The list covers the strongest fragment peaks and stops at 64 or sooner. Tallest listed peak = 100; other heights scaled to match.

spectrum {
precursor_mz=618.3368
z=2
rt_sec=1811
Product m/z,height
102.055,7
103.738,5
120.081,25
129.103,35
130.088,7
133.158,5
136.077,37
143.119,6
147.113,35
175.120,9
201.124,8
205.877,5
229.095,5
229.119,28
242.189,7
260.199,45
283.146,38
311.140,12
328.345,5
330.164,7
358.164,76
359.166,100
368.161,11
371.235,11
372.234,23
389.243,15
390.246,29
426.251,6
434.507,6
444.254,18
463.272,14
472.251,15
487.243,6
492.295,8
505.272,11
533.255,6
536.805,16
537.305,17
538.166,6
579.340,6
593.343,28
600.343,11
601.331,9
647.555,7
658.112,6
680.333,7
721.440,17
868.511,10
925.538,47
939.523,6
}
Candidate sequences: {"YFGFKTGIFR": "99%"}
Elemental formula: C62H86N14O13; Calculated mass: 1234.6499 Da; Bonds covered: 7 of 9; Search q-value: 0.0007; Observed mass: 1234.659 Da; Order not fixed by the main ion series: G7-F9
Annotated peaks: 120.081 = imm. F; 136.077 = imm. Y; 175.120 = y1; 283.146 = a2; 311.140 = b2; 368.161 = b3; 426.251 = y7-NH3++; 463.272 = y8++; 492.295 = y4; 536.805 = y9++; 537.305 = y9++ 13C; 593.343 = y5; 721.440 = y6; 868.511 = y7; 925.538 = y8

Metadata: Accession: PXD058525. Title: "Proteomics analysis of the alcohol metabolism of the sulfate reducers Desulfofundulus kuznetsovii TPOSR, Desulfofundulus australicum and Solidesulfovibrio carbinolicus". Sample details: material: cells; genotype: wild type; treatment: electron donor: ethanol; dose: 20 mM; medium: sulfate basal medium with cobalt and vitamin B12; time: mid-exponential phase. Proteolytic enzyme: trypsin. Fragmentation by HCD; spectra measured on Orbitrap Exploris 480.